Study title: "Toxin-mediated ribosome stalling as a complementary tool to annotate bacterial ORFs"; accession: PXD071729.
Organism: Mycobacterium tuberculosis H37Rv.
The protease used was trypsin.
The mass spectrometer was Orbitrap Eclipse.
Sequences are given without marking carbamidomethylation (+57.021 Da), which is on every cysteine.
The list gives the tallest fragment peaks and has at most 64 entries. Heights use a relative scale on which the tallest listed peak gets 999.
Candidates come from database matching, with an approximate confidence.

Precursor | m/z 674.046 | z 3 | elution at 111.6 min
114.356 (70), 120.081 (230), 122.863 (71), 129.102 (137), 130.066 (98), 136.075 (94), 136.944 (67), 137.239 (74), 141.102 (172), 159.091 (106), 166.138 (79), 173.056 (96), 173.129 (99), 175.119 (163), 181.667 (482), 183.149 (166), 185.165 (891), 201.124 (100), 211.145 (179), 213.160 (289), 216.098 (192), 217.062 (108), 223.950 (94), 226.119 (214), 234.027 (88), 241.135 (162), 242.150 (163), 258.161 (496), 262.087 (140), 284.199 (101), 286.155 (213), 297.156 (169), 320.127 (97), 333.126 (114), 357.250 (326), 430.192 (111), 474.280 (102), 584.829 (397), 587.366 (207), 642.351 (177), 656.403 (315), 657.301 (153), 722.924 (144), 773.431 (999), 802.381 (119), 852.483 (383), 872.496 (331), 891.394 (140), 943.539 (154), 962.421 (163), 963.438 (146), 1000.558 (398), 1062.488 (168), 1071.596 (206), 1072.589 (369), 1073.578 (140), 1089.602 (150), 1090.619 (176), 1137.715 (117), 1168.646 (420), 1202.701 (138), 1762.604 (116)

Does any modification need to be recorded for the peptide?
No modifications to list.

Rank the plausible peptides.
IVGSDGLPLPAGAVGEIWLR
Probability: 0.99

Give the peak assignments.
  175.12 y1
  474.28 y3
  587.37 y4
  773.43 y6
  872.50 y7
  943.54 y8
  1000.56 y9
  1071.60 y10
  1168.65 y11
  584.83 y11 2+
  213.16 b2
  642.35 b7
  852.48 b9
  185.17 a2
  173.06 DG internal
  183.15 LP-CO internal
  211.15 LP internal
  226.12 PAG internal
  297.16 PAGA internal
  159.09 imm W

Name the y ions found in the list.
y1, y3, y4, y6, y7, y8, y9, y10 and y11.

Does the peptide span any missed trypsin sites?
No missed sites.

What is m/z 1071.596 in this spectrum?
The peak at m/z 1071.596 belongs to y10, i.e. the last 10 residues (AGAVGEIWLR), charge 1+.

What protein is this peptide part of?
Probable fatty-acid-CoA ligase FadD7 (Fatty-acid-CoA synthetase) (Fatty-acid-CoA synthase) (fadD7, O07169), residues 358 to 377.